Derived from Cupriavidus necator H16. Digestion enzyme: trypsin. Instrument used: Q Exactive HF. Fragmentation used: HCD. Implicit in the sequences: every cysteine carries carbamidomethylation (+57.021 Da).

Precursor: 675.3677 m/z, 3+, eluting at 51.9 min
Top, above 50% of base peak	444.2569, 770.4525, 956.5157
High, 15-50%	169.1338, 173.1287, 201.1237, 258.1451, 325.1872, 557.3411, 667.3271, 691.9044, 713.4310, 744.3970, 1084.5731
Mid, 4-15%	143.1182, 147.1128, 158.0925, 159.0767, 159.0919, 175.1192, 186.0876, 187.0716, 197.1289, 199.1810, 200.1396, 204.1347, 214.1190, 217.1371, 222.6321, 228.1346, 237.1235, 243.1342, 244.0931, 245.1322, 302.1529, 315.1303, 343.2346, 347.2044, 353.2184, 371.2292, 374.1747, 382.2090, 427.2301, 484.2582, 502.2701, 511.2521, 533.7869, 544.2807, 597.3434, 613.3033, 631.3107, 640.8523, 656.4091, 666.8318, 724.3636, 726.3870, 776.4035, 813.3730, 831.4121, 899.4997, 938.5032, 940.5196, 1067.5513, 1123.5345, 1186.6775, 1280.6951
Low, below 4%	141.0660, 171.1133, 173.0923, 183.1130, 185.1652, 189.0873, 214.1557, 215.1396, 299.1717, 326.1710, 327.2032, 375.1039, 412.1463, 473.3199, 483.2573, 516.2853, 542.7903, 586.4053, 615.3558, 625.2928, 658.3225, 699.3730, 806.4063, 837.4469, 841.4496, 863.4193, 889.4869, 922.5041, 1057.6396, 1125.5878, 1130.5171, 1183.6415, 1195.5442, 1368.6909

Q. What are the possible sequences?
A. TVGIMLEPVQGEGGVIPATR 99%

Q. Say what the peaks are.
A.
GI-CO internal 143.1182
y1-NH3 158.0925
GE-CO internal 159.0767
PV-CO internal 169.1338
GI internal 171.1133
AT internal 173.0923
a2 173.1287
y1 175.1192
b2-H2O 183.1130
QG internal 186.0876
GE internal 187.0716
PV internal 197.1289
VQ-CO internal 200.1396
b2 201.1237
y4-NH3^2+ 214.1190
LE-CO internal 215.1396
IM-CO internal 217.1371
y4^2+ 222.6321
VQ internal 228.1346
LE internal 243.1342
GEG internal 244.0931
IM internal 245.1322
b3 258.1451
GIM internal 302.1529
QGE internal 315.1303
PVQ internal 325.1872
EPV internal 326.1710
GGVI internal 327.2032
a4 343.2346
y3 347.2044
b4-H2O 353.2184
b4 371.2292
MLE internal 374.1747
PVQG internal 382.2090
y4-NH3 427.2301
y4 444.2569
b5-H2O 484.2582
b5 502.2701
PVQGE internal 511.2521
y11-H2O^2+ 533.7869
y11^2+ 542.7903
y5 557.3411
b6-H2O 597.3434
b6 615.3558
y13^2+ 640.8523
y6 656.4091
y7 713.4310
b7-H2O 726.3870
b7 744.3970
y8 770.4525
b8 841.4496
y9 899.4997
b9-H2O 922.5041
y10-H2O 938.5032
b9 940.5196
y10 956.5157
y11-NH3 1067.5513
y11 1084.5731
y12 1183.6415
y13 1280.6951
b14 1368.6909
Probable co-eluting peptide: YLHNMTAWNALPVETQELIIGRK/4 at m/z 675.11, with y1 147.1128, y4 473.3199, y5 586.4053, y9 1057.6396, y10 1186.6775